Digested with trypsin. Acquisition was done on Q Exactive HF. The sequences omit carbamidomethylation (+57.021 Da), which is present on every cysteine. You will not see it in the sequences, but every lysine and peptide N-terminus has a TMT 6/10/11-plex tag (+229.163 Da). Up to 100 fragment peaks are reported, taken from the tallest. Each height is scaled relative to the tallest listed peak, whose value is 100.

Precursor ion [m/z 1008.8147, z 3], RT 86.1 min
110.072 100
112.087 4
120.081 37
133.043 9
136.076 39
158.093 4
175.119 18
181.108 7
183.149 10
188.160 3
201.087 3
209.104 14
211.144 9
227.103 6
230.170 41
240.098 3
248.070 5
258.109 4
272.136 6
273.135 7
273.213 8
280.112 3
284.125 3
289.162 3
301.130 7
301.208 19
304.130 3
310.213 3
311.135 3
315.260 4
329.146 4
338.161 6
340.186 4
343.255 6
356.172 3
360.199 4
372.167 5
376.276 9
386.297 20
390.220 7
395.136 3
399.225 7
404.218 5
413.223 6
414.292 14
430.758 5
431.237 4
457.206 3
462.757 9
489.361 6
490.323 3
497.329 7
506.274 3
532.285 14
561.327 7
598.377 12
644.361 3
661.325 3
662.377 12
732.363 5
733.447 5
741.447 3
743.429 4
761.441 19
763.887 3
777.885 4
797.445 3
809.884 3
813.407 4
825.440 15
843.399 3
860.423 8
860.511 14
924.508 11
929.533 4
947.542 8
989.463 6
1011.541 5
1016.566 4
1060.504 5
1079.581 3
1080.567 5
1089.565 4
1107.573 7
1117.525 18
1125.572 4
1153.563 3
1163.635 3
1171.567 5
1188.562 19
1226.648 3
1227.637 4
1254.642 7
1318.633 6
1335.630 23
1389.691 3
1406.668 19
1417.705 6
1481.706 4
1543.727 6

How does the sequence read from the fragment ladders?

The precursor m/z of 1008.8147 at charge 3+ translates to a neutral mass of 3023.422 Da.

Here is the y series, read from the C-terminus and starting from water plus a proton (19.018):
y1 175.119: +156.101 = R
y2 289.162: +114.043 = N
y3 360.199: +71.037 = A
y4 431.237: +71.038 = A
y5 532.285: +101.048 = T
y6 661.325: +129.040 = E
y7 732.363: +71.038 = A
y8 860.423: +128.060 = Q
y9 989.463: +129.040 = E
y10 1060.504: +71.041 = A
y11 1117.525: +57.021 = G
y12 1188.562: +71.037 = A
y13 1335.630: +147.068 = F
y14 1406.668: +71.038 = A
y15 1543.727: +137.059 = H
Taking the last y ion from MH+ leaves 1480.70 = residues left unassigned

b series, reading in from the N-terminus, initial value a proton (1.007):
b1 301.208: +300.201 = A with the terminal +229.16
b2 414.292: +113.084 = L/I
b3 561.327: +147.035 = M(+15.99)
b4 662.377: +101.050 = T
b5 825.440: +163.063 = Y
b6 924.508: +99.068 = V
b7 1011.541: +87.033 = S
b8 1171.567: +160.026 = C(+57.02)
b9 1318.633: +147.066 = F
b10 1481.706: +163.073 = Y

The peptide AIM(+15.99)TYVSCFYHAFAGAEQAETAANR is the match, with a theoretical mass of 3023.411 Da. The ladders do not distinguish L from I.

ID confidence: confident
Fragment matches: Imm-H = 110.072, intact tag = 230.170, Imm-Y = 136.076, Imm-F = 120.081, y13 = 1335.630, a2 = 386.297, b5-CH4SO = 761.441, y12 = 1188.562, y14 = 1406.668, b1 = 301.208, y11 = 1117.525, y1 = 175.119, b5 = 825.440, y5 = 532.285, b2 = 414.292, b6-CH4SO = 860.511, int(HA) = 209.104, b4 = 662.377, b4-CH4SO = 598.377, b6 = 924.508, Imm-C(cam) = 133.043, b7-CH4SO = 947.542, a1 = 273.213, y8 = 860.423, int(YH-CO) = 273.135, int(YH) = 301.130, int(HA-CO) = 181.108, b9-CH4SO = 1254.642, b8-CH4SO = 1107.573, b3-CH4SO = 497.329, b3 = 561.327, b9 = 1318.633, y4-H2O = 413.223, b10-CH4SO = 1417.705, y15 = 1543.727, y2-NH3 = 272.136, y9 = 989.463, y7 = 732.363, b7 = 1011.541, b8 = 1171.567, y10 = 1060.504, int(YHA) = 372.167, int(SC) = 248.070, int(AEQ) = 329.146, y3 = 360.199, y1-NH3 = 158.093, y4 = 431.237, int(EQ) = 258.109, b10 = 1481.706, Imm-R-NH3 = 112.087, int(HAF) = 356.172, b4-H2O = 644.361, y6 = 661.325, b11++ = 809.884, int(AEQ-H2O) = 311.135, a5 = 797.445, y2 = 289.162, int(SCF) = 395.136, int(EQ-H2O) = 240.098, y8-NH3 = 843.399, int(AE) = 201.087, b8-H2O = 1153.563